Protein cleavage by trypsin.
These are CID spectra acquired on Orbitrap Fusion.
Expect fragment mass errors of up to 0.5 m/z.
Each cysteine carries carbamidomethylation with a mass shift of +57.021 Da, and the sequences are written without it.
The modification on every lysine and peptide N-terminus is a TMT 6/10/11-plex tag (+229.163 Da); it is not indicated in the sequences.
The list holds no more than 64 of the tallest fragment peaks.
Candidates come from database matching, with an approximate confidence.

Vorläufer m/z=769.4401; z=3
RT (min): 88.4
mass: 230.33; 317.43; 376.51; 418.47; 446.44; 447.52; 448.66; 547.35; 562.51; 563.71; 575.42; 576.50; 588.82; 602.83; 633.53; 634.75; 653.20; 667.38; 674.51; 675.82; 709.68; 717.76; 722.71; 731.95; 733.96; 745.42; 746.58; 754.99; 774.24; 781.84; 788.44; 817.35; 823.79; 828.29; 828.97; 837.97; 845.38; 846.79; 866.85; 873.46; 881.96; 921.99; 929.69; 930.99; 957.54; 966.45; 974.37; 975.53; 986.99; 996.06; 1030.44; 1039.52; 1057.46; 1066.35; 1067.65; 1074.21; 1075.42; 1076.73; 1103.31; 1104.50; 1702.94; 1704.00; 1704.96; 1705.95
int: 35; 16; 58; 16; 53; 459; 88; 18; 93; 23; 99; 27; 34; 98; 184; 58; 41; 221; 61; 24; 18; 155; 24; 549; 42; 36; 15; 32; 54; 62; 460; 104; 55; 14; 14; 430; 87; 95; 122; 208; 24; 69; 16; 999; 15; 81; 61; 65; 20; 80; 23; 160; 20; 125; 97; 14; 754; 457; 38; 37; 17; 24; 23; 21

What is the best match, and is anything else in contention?
SEEVATKEELVADAK
Assignment confidence: 99%

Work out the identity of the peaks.
b1 (317.43), y1 (376.51), b2 (446.44), y2 (447.52), y2 iso1 (448.66), y3 (562.51), y3 iso1 (563.71), b3 (575.42), b3 iso1 (576.50), b7^2+ (602.83), y4 (633.53), b4 (674.51), b5 (745.42), b5 iso1 (746.58), y10^2+ (781.84), y11^2+ (817.35), b11^2+ (837.97), y6 (845.38), b6 (846.79), y12^2+ (866.85), b12^2+ (873.46), b13^2+ or y13^2+ (930.99), b14^2+ (966.45)

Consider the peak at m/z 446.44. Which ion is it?
The ion b2 gives the peak at m/z 446.44; it corresponds to the first 2 residues (SE), charge 1+.